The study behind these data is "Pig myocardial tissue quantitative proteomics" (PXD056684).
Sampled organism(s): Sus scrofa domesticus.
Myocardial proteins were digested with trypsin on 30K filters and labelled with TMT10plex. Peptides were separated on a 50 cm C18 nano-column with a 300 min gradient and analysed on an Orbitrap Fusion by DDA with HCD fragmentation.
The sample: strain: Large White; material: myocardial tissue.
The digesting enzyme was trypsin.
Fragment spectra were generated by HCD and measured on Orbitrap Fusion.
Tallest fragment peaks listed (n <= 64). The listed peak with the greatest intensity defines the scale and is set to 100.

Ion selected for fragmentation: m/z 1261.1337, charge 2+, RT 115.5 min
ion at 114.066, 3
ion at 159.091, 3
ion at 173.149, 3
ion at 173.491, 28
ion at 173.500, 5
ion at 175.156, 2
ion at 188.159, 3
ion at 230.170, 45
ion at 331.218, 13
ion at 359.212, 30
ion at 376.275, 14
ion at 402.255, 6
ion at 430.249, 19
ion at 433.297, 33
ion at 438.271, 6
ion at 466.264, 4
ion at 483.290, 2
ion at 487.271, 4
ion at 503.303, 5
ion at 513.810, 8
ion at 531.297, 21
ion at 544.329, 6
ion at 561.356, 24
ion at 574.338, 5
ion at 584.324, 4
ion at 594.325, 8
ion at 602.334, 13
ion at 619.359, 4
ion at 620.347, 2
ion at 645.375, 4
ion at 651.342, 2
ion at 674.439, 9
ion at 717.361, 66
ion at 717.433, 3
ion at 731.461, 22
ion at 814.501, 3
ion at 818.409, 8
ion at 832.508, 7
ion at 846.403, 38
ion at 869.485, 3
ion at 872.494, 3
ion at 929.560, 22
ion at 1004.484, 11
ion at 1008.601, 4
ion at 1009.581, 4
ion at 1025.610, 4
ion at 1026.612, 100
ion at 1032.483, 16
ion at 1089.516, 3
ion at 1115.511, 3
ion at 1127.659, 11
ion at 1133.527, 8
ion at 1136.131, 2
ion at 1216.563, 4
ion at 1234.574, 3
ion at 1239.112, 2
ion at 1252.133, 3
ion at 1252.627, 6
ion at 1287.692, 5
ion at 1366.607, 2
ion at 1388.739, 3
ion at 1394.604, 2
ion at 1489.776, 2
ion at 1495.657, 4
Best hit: (tmt)-EATADEWTTC(cam)TPPTGLQGK(tmt)
Confidence: almost certain
Next best: none close
Elemental formula: C103[13C]8H175N25[15N]2O37S | Calculated mass: 2520.2572 Da | Observed mass: 2520.253 Da
Fragment assignments:
1026.612  y8
717.361  b5
230.170  cleaved tag
846.403  b6
433.297  y2
359.212  b1
561.356  y3
929.560  y7
731.461  y5
531.297  b3
430.249  b2
1032.483  b7
376.275  y1
331.218  a1
602.334  b4
1004.484  a7
1127.659  y9
674.439  y4
818.409  a6
1133.527  b8
594.325  int. PPTGLQ
832.508  y6
1252.627  precursor-NH3 2+
402.255  a2
544.329  y3-NH3
574.338  a4
1287.692  y10
503.303  a3
1009.581  y8-NH3
466.264  int. PPTGL
584.324  b4-H2O
1216.563  b9-H2O
1008.601  y8-H2O
1495.657  b11
1252.133  precursor-H2O 2+
159.091  imm W
1388.739  y11
1115.511  b8-H2O
1234.574  b9
814.501  y6-H2O
1394.604  b10
1489.776  y12
1366.607  a10